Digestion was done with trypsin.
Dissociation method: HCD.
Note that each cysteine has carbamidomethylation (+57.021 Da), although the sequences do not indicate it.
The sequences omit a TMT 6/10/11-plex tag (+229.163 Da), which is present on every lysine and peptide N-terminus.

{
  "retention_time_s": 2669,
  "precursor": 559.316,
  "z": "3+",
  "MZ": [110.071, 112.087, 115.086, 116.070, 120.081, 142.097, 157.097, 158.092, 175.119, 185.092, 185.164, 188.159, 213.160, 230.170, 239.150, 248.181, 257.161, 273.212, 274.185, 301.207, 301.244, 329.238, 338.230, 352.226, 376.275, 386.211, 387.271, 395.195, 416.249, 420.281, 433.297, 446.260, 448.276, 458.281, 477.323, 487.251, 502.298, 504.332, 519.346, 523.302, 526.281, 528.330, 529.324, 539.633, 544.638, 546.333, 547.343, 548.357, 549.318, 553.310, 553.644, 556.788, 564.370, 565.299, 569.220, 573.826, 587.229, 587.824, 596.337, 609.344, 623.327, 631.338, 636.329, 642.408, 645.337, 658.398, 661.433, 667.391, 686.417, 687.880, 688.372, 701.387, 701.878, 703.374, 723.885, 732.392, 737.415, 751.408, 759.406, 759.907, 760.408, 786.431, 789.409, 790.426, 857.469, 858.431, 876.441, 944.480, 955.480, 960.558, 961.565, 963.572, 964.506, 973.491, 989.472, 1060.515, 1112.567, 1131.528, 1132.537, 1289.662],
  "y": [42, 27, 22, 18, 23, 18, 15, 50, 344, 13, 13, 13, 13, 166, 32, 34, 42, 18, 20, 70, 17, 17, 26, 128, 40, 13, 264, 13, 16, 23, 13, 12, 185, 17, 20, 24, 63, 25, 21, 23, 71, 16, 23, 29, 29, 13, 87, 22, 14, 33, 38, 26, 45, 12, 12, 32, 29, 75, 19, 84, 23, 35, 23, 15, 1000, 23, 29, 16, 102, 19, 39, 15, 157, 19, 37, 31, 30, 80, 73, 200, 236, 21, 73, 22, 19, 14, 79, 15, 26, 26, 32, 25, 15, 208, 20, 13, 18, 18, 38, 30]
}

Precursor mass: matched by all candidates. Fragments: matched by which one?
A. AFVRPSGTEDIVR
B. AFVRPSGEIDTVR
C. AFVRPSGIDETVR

The answer is AFVRPSGTEDIVR, option A.

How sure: very strong
Annotation: y(1) at 175.12, y(2) at 274.19, y(3) at 387.27, y(4) at 502.30, y(5) at 631.34, y(6) at 732.39, y(7) at 789.41, y(8) at 876.44, y(9) at 973.49, y(9)++ at 487.25, y(10)++ at 565.30, y(12)++ at 688.37, b(1) at 301.21, b(2) at 448.28, b(3) at 547.34, b(4)++ at 352.23, b(8)++ at 523.30, b(9)++ at 587.82, b(10) at 1289.66, b(10)++ at 645.34, b(11)++ at 701.88, b(12)++ at 751.41, y(1)-NH3 at 158.09, y(2)-NH3 at 257.16, y(8)-H2O at 858.43, y(9)-H2O at 955.48, y(10)-NH3 at 1112.57, y(10)-NH3++ at 556.79, b(4)-NH3 at 686.42, b(10)-H2O++ at 636.33, a(1) at 273.21, a(2) at 420.28, a(3) at 519.35, precursor-H2O+++ at 553.31, precursor-NH3+++ at 553.64, int PS-CO at 157.10, int PS at 185.09, int IV-CO at 185.16, int IV at 213.16, int PSGTED at 587.23, immonium R-NH3 at 112.09, immonium F at 120.08, cleaved tag at 230.17